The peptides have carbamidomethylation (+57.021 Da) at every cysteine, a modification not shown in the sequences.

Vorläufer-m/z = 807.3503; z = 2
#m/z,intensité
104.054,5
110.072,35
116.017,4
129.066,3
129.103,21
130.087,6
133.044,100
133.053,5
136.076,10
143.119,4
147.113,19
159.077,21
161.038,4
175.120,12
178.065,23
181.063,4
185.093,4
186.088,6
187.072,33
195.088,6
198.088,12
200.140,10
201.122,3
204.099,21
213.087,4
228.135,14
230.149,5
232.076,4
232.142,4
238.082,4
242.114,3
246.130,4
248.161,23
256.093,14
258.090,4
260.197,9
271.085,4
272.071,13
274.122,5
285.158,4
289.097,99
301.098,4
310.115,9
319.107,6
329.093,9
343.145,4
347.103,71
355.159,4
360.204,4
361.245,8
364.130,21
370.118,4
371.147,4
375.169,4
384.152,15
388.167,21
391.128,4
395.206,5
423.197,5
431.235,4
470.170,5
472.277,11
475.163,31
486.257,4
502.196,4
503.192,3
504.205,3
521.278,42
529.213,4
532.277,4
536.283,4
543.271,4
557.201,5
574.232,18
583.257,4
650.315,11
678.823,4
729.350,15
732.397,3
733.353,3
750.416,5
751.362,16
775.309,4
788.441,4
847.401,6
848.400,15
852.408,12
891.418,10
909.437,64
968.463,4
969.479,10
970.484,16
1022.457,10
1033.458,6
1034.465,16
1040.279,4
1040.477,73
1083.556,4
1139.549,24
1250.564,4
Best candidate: DACQVMGTTECLTK
Conf.: 99%
Lower-ranked matches: none
Mods: only the fixed ones; Molecular formula: C63H108N18O25S3; Calculated monoisotopic mass: 1612.6895 Da; Error: -2.1 ppm; Explained intensity: 64%; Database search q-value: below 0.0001; From protein: Karyopherin (NCU06355, Q7S9V1); Protein positions: 414-427; Species: Neurospora crassa; Precursor neutral mass: 1612.686 Da; Stretches of unproven order: D1-A2
Assigned peaks: {"imm. M": 104.054, "y1-H2O": 129.103, "y1-NH3": 130.087, "imm. C(cam)": 133.044, "y1": 147.113, "a2": 159.077, "b2": 187.072, "QV-CO internal": 200.140, "QV internal": 228.135, "y2-H2O": 230.149, "AC internal": 232.076, "CL-CO internal": 246.130, "y2": 248.161, "CL internal": 274.122, "CQ internal": 289.097, "a3": 319.107, "b3-H2O": 329.093, "b3": 347.103, "y3": 361.245, "CLT internal": 375.169, "CQV internal": 388.167, "TEC internal": 391.128, "b4": 475.163, "y4": 521.278, "b5-NH3": 557.201, "b5": 574.232, "y5": 650.315, "y6-H2O": 733.353, "y6": 751.362, "y7": 852.408, "y8-H2O": 891.418, "y8": 909.437, "y9-H2O": 1022.457, "y9": 1040.477, "y10": 1139.549, "y11-NH3": 1250.564}

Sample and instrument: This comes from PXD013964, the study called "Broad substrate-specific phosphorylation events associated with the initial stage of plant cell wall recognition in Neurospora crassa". The sample was taken from Neurospora crassa. Experimental condition: strain: FGSC 2489; genotype: wild type; medium: Vogel's salts, pre-grown on 2% sucrose; treatment: D-xylose; dose: 2 mM; time: 2 minute. Digest: trypsin. Mass spectrometer: Q Exactive.